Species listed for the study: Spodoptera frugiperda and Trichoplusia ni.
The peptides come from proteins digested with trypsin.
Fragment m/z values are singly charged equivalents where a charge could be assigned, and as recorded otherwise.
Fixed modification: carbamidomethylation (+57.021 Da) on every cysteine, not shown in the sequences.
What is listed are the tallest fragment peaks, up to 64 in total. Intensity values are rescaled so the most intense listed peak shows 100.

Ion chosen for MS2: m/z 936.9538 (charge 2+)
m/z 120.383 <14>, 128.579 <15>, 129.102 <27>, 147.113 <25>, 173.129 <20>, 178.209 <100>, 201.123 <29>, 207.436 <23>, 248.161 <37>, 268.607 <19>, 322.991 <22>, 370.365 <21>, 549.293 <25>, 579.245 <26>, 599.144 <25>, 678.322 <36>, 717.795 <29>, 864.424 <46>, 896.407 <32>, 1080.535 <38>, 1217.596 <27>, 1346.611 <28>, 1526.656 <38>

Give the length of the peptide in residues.
A total of 18 residues.

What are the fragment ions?
129.102 [y1-18], 147.113 [y1], 173.129 [int LS-28], 201.123 [int LS], 248.161 [y2], 549.293 [y5], 678.322 [y6], 864.424 [b9], 896.407 [y8], 1080.535 [y10], 1217.596 [y11], 1346.611 [y12], 1526.656 [b15]

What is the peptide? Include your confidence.
GGVEALEHALSMESDVTK
Confidence in the match: 0.99
Could also be: -

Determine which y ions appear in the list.
y1, y2, y5, y6, y8, y10, y11 and y12.